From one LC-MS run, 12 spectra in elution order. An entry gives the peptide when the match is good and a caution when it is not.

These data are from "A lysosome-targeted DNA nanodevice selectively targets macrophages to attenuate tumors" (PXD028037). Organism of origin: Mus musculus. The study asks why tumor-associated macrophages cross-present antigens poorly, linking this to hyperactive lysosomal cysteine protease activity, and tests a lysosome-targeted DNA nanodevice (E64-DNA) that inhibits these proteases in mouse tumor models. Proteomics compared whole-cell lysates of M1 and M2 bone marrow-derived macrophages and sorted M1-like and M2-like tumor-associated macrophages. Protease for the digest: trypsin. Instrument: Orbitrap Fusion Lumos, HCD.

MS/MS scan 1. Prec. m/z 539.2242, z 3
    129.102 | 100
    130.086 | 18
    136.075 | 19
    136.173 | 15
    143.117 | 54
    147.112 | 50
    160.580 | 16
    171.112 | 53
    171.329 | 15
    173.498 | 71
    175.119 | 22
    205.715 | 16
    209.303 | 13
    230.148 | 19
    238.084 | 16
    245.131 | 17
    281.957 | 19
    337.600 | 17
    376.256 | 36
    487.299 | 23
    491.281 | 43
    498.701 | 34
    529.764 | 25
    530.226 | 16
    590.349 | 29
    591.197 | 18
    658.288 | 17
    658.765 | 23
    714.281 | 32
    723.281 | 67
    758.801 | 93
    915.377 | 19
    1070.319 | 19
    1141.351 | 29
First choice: VAEDDEDDDVDTKK, carrying a sodium ion in place of a proton (+21.982 Da) at an undetermined site, probability 0.90
Interpreted peaks: y1-H2O = 129.102, y1-NH3 = 130.086, a2 = 143.117, y1 = 147.112, b2 = 171.112, int(TK) = 230.148, y3 = 376.256, y4 = 491.281, y5 = 590.349, y11^2 = 658.765, y12-H2O^2 = 714.281, y12^2 = 723.281, y13^2 = 758.801

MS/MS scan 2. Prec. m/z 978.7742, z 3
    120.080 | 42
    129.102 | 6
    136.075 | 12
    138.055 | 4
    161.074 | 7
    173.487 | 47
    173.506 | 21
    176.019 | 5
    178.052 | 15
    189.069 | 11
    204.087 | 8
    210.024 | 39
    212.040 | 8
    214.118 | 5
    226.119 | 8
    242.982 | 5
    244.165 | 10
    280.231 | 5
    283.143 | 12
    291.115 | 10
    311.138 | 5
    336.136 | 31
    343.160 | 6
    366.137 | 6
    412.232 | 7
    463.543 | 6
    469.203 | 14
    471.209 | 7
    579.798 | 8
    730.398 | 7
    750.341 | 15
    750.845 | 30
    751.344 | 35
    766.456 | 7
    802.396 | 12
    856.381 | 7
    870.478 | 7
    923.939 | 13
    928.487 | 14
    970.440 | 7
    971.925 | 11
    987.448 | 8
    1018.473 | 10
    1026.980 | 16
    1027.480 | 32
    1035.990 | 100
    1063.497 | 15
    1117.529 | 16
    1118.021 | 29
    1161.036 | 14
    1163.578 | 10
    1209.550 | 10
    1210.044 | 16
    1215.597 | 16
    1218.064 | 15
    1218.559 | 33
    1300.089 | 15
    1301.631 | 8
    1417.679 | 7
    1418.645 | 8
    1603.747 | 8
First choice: GMFYNSYPQQDGKSDGTETSTNLHQK with an M+1 precursor, probability 0.90
Interpreted peaks: immonium F = 120.080, y1-H2O = 129.102, immonium Y = 136.075, a2 = 161.074, b2 = 189.069, b3 = 336.136, y3 = 412.232, int(PQQD) = 469.203, y10^2 = 579.798, y8 = 928.487, y18^2 = 987.448, y19-H2O^2 = 1026.980, y19-NH3^2 = 1027.480, y19^2 = 1035.990, y20^2 = 1117.529, y20^2 iso1 = 1118.021, y21^2 = 1161.036, y22-NH3^2 = 1209.550, y22-NH3^2 iso1 = 1210.044, y11 = 1215.597, y22^2 = 1218.064, y22^2 iso1 = 1218.559, y13 = 1417.679

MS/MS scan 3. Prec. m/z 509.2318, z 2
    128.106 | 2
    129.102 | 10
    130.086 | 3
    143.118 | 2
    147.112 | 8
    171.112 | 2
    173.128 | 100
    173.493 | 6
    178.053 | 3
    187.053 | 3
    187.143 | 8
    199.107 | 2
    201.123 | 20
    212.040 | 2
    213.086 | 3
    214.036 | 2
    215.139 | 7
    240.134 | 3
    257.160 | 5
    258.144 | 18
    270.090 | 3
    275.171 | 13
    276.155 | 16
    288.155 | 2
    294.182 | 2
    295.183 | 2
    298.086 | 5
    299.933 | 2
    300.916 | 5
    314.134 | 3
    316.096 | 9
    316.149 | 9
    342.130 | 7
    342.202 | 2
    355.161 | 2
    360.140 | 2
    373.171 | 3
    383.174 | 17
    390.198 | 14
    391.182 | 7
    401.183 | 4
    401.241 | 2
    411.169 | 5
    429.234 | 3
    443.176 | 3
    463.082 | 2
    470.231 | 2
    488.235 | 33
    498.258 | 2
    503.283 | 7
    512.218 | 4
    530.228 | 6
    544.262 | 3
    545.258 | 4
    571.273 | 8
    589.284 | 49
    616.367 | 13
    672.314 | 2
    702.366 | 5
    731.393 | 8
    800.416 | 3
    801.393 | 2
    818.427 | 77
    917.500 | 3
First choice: C(+39.99)ATITPDEK, probability 0.70
Interpreted peaks: y1-H2O = 129.102, y1-NH3 = 130.086, y1 = 147.112, a2 = 187.053, y2-H2O = 258.144, y2 = 276.155, b3-H2O = 298.086, int(TPD) = 314.134, b3 = 316.096, int(PDE) = 342.130, y3-H2O = 373.171, y3 = 391.182, b4-H2O = 411.169, int(TPDE) = 443.176, y4 = 488.235, b5-H2O = 512.218, b5 = 530.228, y5-H2O = 571.273, y5 = 589.284, y6 = 702.366

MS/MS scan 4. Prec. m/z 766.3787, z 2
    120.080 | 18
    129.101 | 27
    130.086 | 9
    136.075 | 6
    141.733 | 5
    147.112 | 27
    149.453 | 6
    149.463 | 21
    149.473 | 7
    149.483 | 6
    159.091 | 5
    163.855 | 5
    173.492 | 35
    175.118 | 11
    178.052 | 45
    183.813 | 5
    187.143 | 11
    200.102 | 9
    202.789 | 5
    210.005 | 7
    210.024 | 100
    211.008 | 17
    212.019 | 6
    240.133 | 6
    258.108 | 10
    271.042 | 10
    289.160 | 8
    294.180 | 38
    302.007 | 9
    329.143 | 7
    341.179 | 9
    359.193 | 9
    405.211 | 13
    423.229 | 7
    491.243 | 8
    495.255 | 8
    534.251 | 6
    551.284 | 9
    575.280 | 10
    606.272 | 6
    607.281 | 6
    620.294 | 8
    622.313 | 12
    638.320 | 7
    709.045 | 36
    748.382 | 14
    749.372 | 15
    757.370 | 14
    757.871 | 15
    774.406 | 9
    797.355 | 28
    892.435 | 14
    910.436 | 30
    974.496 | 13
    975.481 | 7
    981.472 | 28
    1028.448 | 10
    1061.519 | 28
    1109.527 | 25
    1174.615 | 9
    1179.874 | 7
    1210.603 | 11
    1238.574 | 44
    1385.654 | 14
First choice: SN(-17.03)AQRQEIAQEFK, probability 0.35; alternatively SNAQ(-17.03)RQEIAQEFK, probability 0.20; alternatively SNAQRQ(-17.03)EIAQEFK, probability 0.20
Interpreted peaks, assuming the first: immonium F = 120.080, y1-H2O = 129.101, y1-NH3 = 130.086, y1 = 147.112, int(AQ) = 200.102, int(QE) = 258.108, y2 = 294.180, int(AQE) = 329.143, y6-H2O^2 = 359.193, y3-H2O = 405.211, y3 = 423.229, b9^2 = 491.243, y4-NH3 = 534.251, y4 = 551.284, y5 = 622.313, prec-H2O^2 = 757.370, prec-NH3^2 = 757.871, b7 = 797.355, b8-H2O = 892.435, b8 = 910.436, y8-H2O = 974.496, y8-NH3 = 975.481, b9 = 981.472, b10 = 1109.527, b11 = 1238.574, b12 = 1385.654

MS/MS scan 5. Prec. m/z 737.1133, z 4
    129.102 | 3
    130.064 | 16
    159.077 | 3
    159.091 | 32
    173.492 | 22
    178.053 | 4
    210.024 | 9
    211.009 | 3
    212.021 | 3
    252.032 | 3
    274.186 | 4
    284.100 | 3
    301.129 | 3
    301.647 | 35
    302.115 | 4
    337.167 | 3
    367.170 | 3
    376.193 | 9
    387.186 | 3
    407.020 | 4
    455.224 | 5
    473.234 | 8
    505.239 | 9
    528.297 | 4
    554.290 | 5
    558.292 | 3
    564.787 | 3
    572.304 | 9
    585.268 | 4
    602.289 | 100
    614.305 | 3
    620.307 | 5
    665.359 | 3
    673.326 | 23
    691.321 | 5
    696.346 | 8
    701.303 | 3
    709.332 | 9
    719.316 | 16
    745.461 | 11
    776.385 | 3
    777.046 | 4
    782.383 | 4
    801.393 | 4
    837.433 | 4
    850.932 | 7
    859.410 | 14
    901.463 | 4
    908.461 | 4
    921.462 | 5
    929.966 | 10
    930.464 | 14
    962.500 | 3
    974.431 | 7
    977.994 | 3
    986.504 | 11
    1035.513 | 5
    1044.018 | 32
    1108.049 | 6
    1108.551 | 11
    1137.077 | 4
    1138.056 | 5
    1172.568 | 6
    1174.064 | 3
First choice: WNKVHELKEHN(+0.98)GQVTGIDWAPESNR, probability 0.70
Interpreted peaks: int(TG) = 159.077, immonium W = 159.091, b2-NH3 = 284.100, b2 = 301.129, y5^2 = 301.647, int(DW) = 302.115, y6^2 = 337.167, y3 = 376.193, int(TGID) = 387.186, y4 = 505.239, b4 = 528.297, y5-NH3 = 585.268, y5 = 602.289, b16^3 = 620.307, b5 = 665.359, y6 = 673.326, b18^3 = 696.346, b6-H2O = 776.385, b13^2 = 801.393, b14^2 = 850.932, y7 = 859.410, b15^2 = 901.463, b16-NH3^2 = 921.462, b16^2 = 929.966, b16^2 iso1 = 930.464, y8 = 974.431, b17-NH3^2 = 977.994, b17^2 = 986.504, b18-NH3^2 = 1035.513, b18^2 = 1044.018, b19^2 = 1137.077, b20^2 = 1172.568

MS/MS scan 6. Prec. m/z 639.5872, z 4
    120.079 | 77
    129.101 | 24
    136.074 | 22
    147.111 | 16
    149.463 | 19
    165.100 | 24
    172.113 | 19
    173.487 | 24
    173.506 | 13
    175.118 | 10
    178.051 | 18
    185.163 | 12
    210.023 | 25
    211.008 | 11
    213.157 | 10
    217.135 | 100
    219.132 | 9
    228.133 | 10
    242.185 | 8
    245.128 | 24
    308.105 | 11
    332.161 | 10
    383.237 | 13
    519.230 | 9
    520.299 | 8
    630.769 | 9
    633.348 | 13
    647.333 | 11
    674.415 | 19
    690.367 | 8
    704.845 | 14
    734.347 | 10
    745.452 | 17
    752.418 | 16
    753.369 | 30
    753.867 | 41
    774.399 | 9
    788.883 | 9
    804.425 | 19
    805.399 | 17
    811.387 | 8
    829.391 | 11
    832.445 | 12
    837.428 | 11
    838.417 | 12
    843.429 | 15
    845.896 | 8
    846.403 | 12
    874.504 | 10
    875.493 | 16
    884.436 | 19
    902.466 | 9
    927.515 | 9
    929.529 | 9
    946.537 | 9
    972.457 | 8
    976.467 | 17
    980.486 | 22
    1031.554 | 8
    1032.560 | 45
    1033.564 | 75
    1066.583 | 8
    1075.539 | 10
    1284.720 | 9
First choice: IKAPDVQLNAPDVDVHGPEWNLK, probability 0.90
Interpreted peaks: y1-H2O = 129.101, y1 = 147.111, b2 = 242.185, y11^2 = 647.333, y12^2 = 704.845, b7 = 752.418, y13^2 = 753.369, y13^2 iso1 = 753.867, y14^2 = 788.883, y7 = 843.429, y15^2 = 845.896, y15^2 iso1 = 846.403, y16^2 = 902.466, y8 = 980.486, b10-H2O = 1032.560, b10-NH3 = 1033.564

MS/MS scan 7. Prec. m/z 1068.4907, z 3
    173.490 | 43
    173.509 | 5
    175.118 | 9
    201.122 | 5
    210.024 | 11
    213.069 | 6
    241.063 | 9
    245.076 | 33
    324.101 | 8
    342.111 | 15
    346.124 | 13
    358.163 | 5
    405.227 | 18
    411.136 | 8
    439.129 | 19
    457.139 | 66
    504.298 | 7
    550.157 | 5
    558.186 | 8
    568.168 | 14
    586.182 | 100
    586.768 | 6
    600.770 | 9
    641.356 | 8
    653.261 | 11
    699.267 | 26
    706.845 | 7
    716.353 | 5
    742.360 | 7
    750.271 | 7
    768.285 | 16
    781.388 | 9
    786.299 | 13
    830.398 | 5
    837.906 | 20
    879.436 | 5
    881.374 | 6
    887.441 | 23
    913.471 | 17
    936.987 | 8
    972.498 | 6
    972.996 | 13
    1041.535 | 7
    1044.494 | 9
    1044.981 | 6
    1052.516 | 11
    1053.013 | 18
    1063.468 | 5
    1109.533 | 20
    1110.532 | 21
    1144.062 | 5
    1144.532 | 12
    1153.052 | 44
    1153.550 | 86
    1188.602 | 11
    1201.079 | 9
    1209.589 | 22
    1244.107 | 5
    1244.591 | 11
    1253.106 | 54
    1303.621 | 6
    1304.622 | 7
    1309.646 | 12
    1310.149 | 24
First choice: C(+39.99)PTDELSLSNC(+57.02)AVVNEKDFQSGQHVMVR, probability 0.75
Interpreted peaks: y1 = 175.118, int(LS) = 201.122, a2 = 213.069, b2 = 241.063, int(DE) = 245.076, b3-H2O = 324.101, b3 = 342.111, int(TDE) = 346.124, int(DEL) = 358.163, y3 = 405.227, b4-H2O = 439.129, b4 = 457.139, y4 = 504.298, a5 = 558.186, b5-H2O = 568.168, b5 = 586.182, y5 = 641.356, b6 = 699.267, y12^2 = 716.353, b7-H2O = 768.285, b7 = 786.299, y14^2 = 837.906, b8-H2O = 881.374, y15^2 = 887.441, y8 = 913.471, y16^2 = 936.987, y17^2 = 972.498, y17^2 iso1 = 972.996, y9 = 1041.535, y18^2 = 1052.516, y18^2 iso1 = 1053.013, y19^2 = 1109.533, y20-NH3^2 = 1144.532, y20^2 = 1153.052, y20^2 iso1 = 1153.550, y10 = 1188.602, y21-NH3^2 = 1201.079, y21^2 = 1209.589, y22-H2O^2 = 1244.107, y22-NH3^2 = 1244.591, y22^2 = 1253.106, y11 = 1303.621, y11 iso1 = 1304.622, y23^2 = 1309.646, y23^2 iso1 = 1310.149

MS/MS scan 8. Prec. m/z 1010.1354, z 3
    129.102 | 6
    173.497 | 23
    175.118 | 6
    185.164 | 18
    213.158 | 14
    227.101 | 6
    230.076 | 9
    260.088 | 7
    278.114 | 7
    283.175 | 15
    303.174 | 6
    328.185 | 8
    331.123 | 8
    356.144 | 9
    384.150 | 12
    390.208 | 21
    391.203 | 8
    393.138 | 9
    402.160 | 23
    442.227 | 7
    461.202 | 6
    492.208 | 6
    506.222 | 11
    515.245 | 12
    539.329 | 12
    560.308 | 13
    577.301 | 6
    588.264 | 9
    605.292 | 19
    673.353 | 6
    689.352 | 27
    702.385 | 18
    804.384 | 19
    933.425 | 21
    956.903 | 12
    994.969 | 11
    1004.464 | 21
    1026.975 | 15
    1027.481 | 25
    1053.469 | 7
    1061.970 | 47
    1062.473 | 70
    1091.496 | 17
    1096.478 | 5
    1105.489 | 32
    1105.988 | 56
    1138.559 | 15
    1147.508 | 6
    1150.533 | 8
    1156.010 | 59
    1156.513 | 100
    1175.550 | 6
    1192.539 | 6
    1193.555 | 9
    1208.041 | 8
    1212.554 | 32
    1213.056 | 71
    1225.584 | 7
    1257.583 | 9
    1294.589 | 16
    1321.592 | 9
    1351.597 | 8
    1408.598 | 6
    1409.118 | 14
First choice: VLDNYLTSPLPEEVDETSAEDEGISQR with a sodium ion in place of a proton (+21.982 Da); the site is not settled, probability 0.90
Interpreted peaks: y1 = 175.118, a2 = 185.164, b2 = 213.158, int(DN) = 230.076, int(NY) = 278.114, y2 = 303.174, b3 = 328.185, y3 = 390.208, int(DNY) = 393.138, b4 = 442.227, int(LDNY) = 506.222, y5 = 560.308, b5-NH3 = 588.264, b5 = 605.292, y6 = 689.352, y7 = 804.384, y8 = 933.425, y17^2 = 956.903, y9 = 1004.464, y19-NH3^2 = 1053.469, y19^2 = 1061.970, y19^2 iso1 = 1062.473, y10 = 1091.496, y20-H2O^2 = 1096.478, y20^2 = 1105.489, y20^2 iso1 = 1105.988, y21-NH3^2 = 1147.508, y21^2 = 1156.010, y21^2 iso1 = 1156.513, y11 = 1192.539, y22^2 = 1212.554, y22^2 iso1 = 1213.056, y12 = 1321.592, y25^2 = 1408.598

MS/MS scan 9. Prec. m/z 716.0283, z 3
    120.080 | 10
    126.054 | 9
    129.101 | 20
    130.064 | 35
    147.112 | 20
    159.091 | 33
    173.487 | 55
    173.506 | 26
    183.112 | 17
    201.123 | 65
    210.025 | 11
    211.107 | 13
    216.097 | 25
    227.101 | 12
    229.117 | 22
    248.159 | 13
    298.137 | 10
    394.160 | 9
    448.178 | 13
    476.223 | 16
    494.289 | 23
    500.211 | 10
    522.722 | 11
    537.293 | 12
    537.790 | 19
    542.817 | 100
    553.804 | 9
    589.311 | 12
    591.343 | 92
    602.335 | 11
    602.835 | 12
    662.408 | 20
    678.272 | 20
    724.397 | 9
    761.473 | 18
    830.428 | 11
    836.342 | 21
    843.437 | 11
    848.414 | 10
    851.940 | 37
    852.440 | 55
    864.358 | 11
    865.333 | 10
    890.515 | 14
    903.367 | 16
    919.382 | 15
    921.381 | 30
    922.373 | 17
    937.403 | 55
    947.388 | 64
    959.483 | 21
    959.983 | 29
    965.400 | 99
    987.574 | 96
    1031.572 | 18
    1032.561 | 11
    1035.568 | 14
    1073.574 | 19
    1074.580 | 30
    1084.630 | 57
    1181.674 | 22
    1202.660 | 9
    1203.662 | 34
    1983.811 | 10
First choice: EVSQPDWTPPPEVTLSLTK with a sodium ion in place of a proton (+21.982 Da) (unlocalised), probability 0.90
Interpreted peaks: y1-H2O = 129.101, y1 = 147.112, immonium W = 159.091, a2 = 201.123, b2-H2O = 211.107, int(SQ) = 216.097, int(PE) = 227.101, b2 = 229.117, y2 = 248.159, b3-H2O = 298.137, y9^2 = 494.289, y10^2 = 542.817, y11^2 = 591.343, y6 = 662.408, b6 = 678.272, y7 = 761.473, y15-NH3^2 = 843.437, y15^2 = 851.940, y15^2 iso1 = 852.440, b7 = 864.358, y8 = 890.515, a8 = 937.403, b8-H2O = 947.388, y17^2 = 959.483, y17^2 iso1 = 959.983, b8 = 965.400, y9 = 987.574, y10 = 1084.630, y11 = 1181.674

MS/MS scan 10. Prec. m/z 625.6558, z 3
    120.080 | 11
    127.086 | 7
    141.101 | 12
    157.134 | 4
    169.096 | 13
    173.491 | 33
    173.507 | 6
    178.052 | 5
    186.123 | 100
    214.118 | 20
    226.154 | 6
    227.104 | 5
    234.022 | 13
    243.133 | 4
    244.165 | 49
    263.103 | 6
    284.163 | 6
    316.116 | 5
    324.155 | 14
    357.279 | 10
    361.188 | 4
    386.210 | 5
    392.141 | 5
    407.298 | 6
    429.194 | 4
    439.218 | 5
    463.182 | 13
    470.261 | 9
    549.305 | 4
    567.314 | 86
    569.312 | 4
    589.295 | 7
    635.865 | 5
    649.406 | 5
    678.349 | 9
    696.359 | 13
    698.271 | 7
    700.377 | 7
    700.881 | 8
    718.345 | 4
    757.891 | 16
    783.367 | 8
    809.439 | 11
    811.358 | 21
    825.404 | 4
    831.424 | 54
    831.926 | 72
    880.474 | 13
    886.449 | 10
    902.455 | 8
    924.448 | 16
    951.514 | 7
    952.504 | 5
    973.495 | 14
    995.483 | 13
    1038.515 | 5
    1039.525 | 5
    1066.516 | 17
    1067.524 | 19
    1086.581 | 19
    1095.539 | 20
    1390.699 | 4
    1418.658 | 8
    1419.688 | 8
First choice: NVFDEAILAALEPPEPK + a sodium ion in place of a proton (+21.982 Da) (site open), probability 0.90
Interpreted peaks: immonium F = 120.080, a2 = 186.123, b2 = 214.118, y2-H2O = 226.154, int(EP) = 227.104, int(LE) = 243.133, y2 = 244.165, int(FD) = 263.103, y5^2 = 284.163, int(EPP) = 324.155, b3 = 361.188, y4 = 470.261, y5-H2O = 549.305, y5 = 567.314, y6-H2O = 678.349, y6 = 696.359, b6 = 698.271, y13^2 = 700.377, y13^2 iso1 = 700.881, y14^2 = 757.891, a7 = 783.367, y7 = 809.439, b7 = 811.358, y15^2 = 831.424, y15^2 iso1 = 831.926, y8 = 880.474, b8 = 924.448, y9 = 951.514, b9 = 995.483, b10 = 1066.516, b10 iso1 = 1067.524

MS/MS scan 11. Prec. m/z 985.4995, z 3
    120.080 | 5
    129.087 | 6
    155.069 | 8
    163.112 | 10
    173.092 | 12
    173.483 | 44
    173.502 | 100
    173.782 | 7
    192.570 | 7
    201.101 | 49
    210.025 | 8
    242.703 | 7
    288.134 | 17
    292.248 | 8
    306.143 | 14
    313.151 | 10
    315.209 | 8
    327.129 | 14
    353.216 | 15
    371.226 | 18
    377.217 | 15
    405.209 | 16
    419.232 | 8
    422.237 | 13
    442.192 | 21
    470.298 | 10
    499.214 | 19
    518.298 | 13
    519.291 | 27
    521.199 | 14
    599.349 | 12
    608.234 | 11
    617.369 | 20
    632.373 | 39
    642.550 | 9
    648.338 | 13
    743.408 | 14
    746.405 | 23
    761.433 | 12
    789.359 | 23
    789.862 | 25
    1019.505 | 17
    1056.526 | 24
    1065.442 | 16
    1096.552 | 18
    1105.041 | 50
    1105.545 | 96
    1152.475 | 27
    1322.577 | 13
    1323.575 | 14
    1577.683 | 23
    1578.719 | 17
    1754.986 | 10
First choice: FSAVLVEPPPLNLPSAGLSSQELSGPGDGP with a sodium ion in place of a proton (+21.982 Da) (unlocalised), probability 0.40
Interpreted peaks: immonium F = 120.080, y2 = 173.092, b3-H2O = 288.134, b3 = 306.143, int(PSAG) = 313.151, y4-H2O = 327.129, int(SAVL) = 371.226, a4 = 377.217, b4 = 405.209, int(PPLN) = 422.237, y5 = 442.192, y6 = 499.214, b5 = 518.298, int(PPPLN) = 519.291, b6-H2O = 599.349, b6 = 617.369, int(PPPLNL) = 632.373, b7 = 746.405, y11 = 1065.442, y12 = 1152.475, y14 = 1322.577, y14 iso1 = 1323.575, y17 = 1577.683

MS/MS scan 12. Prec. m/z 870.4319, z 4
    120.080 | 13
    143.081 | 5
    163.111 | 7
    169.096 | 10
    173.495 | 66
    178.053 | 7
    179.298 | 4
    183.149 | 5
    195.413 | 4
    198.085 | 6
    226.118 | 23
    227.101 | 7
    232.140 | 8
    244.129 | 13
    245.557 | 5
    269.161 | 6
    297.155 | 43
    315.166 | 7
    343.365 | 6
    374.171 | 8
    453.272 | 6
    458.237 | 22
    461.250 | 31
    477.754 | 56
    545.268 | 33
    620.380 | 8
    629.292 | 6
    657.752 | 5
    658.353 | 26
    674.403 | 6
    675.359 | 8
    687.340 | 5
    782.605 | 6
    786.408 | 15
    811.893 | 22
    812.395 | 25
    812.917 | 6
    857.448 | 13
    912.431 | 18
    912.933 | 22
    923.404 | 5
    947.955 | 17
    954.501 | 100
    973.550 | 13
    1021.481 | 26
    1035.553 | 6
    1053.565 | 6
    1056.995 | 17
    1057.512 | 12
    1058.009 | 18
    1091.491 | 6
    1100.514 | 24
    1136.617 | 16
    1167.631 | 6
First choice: AATAPLLEAVDNLSAFASNPEFSSVPAQISPEGR, carrying a sodium ion in place of a proton (+21.982 Da) at an undetermined site, probability 0.90
Interpreted peaks: immonium F = 120.080, b2 = 143.081, int(AP) = 169.096, b3-H2O = 226.118, int(PE) = 227.101, y2 = 232.140, b3 = 244.129, b4-H2O = 297.155, b4 = 315.166, int(PLLE) = 453.272, y4 = 458.237, y9^2 = 477.754, y5 = 545.268, b7-H2O = 620.380, y6 = 658.353, y7 = 786.408, y15^2 = 811.893, y15^2 iso1 = 812.395, y8 = 857.448, y17^2 = 912.431, y17^2 iso1 = 912.933, y18^2 = 947.955, y9 = 954.501, y19^2 = 1021.481, y10-H2O = 1035.553, y10 = 1053.565, y20^2 = 1056.995, y21^2 = 1100.514